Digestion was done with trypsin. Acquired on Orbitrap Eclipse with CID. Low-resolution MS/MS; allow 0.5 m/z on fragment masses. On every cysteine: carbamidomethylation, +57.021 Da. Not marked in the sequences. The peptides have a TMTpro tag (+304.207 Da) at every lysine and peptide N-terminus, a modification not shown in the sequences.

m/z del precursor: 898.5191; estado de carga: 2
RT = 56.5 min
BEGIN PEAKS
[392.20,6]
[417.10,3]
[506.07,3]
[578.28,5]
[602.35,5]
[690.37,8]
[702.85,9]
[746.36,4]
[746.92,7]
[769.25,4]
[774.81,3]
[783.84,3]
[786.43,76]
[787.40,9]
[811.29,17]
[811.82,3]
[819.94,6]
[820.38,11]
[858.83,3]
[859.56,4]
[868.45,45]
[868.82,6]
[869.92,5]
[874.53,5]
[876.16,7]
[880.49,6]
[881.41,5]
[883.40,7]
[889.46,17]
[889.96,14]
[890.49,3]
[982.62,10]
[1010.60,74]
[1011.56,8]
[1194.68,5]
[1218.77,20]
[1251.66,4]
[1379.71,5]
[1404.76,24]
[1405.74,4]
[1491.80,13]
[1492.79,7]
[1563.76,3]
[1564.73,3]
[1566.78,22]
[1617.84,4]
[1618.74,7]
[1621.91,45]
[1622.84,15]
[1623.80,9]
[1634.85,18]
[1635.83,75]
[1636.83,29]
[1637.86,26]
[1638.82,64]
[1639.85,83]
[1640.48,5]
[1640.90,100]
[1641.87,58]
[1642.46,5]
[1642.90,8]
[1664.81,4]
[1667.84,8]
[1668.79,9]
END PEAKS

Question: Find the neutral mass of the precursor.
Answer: By the relation M = (m/z − 1.00728) × 2, M is 1795.024 Da.

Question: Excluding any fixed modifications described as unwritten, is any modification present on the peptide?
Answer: No, nothing to report.

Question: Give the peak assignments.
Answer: 417.10: y3 +LER, 602.35: y5 +GQ, 786.43: y7 +PS, 1218.77: y8 +K, 1404.76: y9 +W, 702.85: y9^2, 392.20: b1 +S, 578.28: b2 +W, 1010.60: b3 +K, 1194.68: b5 +PS, 1251.66: b6 +G, 1379.71: b7 +Q, 690.37: b7^2, 746.92: b8^2 +L, 1621.91: b9 +E, 982.62: a3, 889.46: prec-H2O^2, 787.40: y7 iso1, 1011.56: b3 iso1, 1405.74: y9 iso1, 1622.84: b9 iso1

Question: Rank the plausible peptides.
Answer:
- SWKPSGQLER, 99%

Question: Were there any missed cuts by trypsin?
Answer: Missed sites: 0.